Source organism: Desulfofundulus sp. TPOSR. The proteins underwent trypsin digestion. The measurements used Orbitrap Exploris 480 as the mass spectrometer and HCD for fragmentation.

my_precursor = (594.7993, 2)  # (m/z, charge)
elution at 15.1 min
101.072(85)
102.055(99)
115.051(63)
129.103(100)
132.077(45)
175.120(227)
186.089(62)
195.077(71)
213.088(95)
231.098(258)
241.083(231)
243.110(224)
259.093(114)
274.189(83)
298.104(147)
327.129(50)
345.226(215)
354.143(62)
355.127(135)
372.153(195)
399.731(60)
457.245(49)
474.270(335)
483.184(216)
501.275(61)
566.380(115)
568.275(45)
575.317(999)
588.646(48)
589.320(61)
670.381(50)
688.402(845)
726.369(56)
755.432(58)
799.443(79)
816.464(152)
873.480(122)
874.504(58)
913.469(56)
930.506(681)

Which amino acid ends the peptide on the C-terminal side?
Arginine [R].

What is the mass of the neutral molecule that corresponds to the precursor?
Computed: 1187.584 Da. Method: (m/z − 1.00728) × 2.

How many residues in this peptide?
The peptide has 11 residues.

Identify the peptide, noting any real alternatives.
EEGGQLTEAVR
Estimated confidence: high

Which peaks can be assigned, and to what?
m/z 175.120: y1
m/z 274.189: y2
m/z 345.226: y3
m/z 474.270: y4
m/z 575.317: y5
m/z 688.402: y6
m/z 816.464: y7
m/z 873.480: y8
m/z 930.506: y9
m/z 259.093: b2
m/z 457.245: y4-NH3
m/z 799.443: y7-NH3
m/z 399.731: y7-H2O++
m/z 241.083: b2-H2O
m/z 298.104: b3-H2O
m/z 355.127: b4-H2O
m/z 483.184: b5-H2O
m/z 102.055: a1
m/z 231.098: a2
m/z 115.051: internal GG
m/z 186.089: internal GQ
m/z 243.110: internal GGQ
m/z 372.153: internal EGGQ
m/z 101.072: immonium Q